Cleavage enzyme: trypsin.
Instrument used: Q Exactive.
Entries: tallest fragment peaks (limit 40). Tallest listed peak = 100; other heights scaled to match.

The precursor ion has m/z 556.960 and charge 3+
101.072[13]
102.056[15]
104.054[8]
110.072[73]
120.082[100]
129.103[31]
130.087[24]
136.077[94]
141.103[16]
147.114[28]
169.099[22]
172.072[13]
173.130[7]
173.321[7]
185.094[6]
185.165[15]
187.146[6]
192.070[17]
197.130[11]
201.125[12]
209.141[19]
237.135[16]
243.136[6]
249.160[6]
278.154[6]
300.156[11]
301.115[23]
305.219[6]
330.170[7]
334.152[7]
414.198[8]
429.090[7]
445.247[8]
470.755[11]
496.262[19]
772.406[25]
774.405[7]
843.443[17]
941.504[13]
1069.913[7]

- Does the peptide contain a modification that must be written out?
  No modification to report.

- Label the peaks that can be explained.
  {"147.114": "y1 +K", "278.154": "y2 +M", "496.262": "y4 +AF", "772.406": "y6 +YL", "843.443": "y7 +A", "470.755": "y8^2 +P", "172.072": "b2 +NG", "301.115": "b3 +E", "414.198": "b4 +L", "129.103": "y1-H2O", "130.087": "y1-NH3", "141.103": "internal PA-CO", "169.099": "internal PA", "243.136": "internal EL", "300.156": "internal GEL", "445.247": "internal PAYL", "102.056": "immonium E", "104.054": "immonium M", "120.082": "immonium F", "136.077": "immonium Y"}

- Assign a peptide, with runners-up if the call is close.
    NGELLTTPAYLAFMK: 0.99

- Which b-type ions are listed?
  b2, b3 and b4.

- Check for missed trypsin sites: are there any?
  Zero missed sites.